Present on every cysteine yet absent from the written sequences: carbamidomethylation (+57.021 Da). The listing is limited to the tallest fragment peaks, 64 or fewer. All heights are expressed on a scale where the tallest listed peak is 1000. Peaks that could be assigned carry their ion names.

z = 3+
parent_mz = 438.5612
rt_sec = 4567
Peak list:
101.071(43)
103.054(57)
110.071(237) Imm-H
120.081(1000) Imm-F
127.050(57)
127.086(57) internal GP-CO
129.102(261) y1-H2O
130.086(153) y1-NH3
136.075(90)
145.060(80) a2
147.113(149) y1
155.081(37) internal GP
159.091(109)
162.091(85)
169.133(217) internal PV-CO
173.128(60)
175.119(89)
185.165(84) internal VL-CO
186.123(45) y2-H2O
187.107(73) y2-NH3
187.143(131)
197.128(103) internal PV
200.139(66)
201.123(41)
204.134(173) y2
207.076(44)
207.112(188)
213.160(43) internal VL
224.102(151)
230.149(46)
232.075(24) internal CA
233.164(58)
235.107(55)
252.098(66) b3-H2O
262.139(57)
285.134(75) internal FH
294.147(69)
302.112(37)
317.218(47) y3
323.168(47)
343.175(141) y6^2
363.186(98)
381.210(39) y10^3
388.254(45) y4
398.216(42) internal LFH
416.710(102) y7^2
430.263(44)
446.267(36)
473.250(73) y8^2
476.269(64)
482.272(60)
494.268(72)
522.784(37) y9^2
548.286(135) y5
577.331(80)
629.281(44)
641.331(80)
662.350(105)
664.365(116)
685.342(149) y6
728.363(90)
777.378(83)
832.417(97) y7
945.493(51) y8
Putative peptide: DGPVLFHCAIGK
Probability correct: 0.99
Chemical formula: C59H92N16O16S | Calculated mass: 1312.6598 Da | Mass error: +1.5 ppm | Share of listed intensity explained: 60% | Bonds covered: 10 of 11 | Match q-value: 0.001 | Species: Mytilus edulis | Order taken from the database: D1-G2

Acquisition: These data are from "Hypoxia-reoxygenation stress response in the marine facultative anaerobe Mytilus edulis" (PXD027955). The sample under study is from Mytilus edulis. Digested with trypsin. MS instrument: Q Exactive.